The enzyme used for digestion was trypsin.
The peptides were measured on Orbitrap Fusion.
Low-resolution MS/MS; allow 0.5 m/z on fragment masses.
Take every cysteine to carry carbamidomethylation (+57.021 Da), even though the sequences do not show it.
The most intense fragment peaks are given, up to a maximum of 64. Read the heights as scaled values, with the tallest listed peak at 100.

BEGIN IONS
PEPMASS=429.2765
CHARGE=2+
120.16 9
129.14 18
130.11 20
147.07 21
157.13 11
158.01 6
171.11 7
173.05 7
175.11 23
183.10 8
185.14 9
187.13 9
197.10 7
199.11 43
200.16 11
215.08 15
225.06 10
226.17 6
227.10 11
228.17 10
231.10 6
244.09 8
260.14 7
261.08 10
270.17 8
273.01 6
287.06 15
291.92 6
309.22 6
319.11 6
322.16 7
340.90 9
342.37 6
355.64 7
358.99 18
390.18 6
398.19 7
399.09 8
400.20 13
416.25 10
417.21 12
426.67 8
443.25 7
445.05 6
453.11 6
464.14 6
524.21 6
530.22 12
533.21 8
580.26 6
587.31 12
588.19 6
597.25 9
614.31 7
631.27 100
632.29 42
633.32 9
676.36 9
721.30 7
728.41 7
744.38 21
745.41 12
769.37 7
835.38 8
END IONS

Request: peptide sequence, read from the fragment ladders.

For precursor m/z 429.2765 and charge 2+: neutral mass 856.538 Da.

y ions, from the C-terminus, starting at water plus a proton (19.018):
y1 175.11: +156.09 = R
y3 417.21: +242.10 = a mass that would fit E + L/I, or K/Q + N
y4 530.22: +113.01 = L/I
y5 631.27: +101.05 = T
y6 744.38: +113.11 = L/I
From the end of the y ladder to the whole peptide (MH+): 113.17 = L/I

Reading, N- to C-terminus: LLTL(242.10 Da)R (unresolved stretches are given as masses). Leu and Ile weigh the same, so both are written L.

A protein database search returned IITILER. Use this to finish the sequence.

The gap of 242.10 is LE, calculated 242.127.
Total: 856.538 Da calculated, 856.538 Da from the precursor.

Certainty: high
Labelled peaks:
157.13  y1-H2O
175.11  y1
199.11  a2
227.10  b2
287.06  y2-NH3
400.20  y3-NH3
417.21  y3
530.22  y4
614.31  y5-NH3
631.27  y5
632.29  y5 M+1
744.38  y6
745.41  y6 M+1